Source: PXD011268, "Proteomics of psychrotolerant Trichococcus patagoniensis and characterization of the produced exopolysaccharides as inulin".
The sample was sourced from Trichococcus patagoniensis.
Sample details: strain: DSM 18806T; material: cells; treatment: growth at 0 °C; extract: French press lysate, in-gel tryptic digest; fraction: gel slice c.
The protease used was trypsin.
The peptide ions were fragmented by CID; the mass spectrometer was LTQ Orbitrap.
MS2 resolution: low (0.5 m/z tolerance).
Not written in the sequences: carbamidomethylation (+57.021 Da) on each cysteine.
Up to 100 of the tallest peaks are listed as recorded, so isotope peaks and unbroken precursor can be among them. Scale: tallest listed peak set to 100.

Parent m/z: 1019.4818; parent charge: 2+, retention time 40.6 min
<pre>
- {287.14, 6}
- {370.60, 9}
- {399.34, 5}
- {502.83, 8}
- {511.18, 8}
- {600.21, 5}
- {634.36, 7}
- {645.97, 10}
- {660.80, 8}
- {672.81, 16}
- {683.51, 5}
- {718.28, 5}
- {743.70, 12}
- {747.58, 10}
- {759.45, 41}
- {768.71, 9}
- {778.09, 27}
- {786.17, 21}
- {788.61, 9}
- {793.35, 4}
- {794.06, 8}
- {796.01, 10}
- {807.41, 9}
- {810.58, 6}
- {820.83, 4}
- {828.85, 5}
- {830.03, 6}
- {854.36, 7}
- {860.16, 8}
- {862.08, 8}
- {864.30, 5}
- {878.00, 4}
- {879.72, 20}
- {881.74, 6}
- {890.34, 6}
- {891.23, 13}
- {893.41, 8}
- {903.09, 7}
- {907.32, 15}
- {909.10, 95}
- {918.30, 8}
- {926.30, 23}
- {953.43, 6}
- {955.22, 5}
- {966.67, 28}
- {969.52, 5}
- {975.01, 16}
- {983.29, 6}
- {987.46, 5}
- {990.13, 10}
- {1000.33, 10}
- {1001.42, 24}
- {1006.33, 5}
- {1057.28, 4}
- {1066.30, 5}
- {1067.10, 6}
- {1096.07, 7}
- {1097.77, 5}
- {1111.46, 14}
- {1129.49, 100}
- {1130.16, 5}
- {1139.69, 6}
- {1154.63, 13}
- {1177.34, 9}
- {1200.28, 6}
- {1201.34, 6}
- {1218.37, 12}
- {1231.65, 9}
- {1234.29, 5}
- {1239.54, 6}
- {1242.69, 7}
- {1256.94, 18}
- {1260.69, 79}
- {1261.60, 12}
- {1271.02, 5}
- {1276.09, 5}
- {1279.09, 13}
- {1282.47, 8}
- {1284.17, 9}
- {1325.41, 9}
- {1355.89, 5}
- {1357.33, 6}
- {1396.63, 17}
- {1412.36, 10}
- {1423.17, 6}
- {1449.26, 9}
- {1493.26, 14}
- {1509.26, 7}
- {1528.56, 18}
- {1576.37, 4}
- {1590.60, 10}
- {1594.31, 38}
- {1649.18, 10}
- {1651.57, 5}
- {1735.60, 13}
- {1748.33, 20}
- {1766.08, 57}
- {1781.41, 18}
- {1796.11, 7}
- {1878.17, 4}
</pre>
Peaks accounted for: 759.45 = y7+ or y14-H2O++, 768.71 = y14++, 778.09 = b6+, 860.16 = y8+, 891.23 = b7-H2O+, 909.10 = b7+, 1006.33 = b8+, 1129.49 = y11+, 1260.69 = y12+, 1261.60 = y12+ isotope, 1279.09 = b11+, 1576.37 = b14-H2O+, 1594.31 = b14+
Best hit: LICDIYMPDGTPFAGDPR
Posterior probability: 0.99
Could also be: none close
Mods: only the fixed ones
Formula: C90H136N22O28S2
Calculated monoisotopic mass: 2036.9336 Da
Explained intensity: 35%
Bonds covered: 7 of 17
Protein match: Glutamine synthetase (C8U37_111101, A0A2T5IJL2)
Taxon: Trichococcus patagoniensis
Order not shown by the fragments: L1-D4, I5-Y6, D9-G10, P12-A14, G15-R18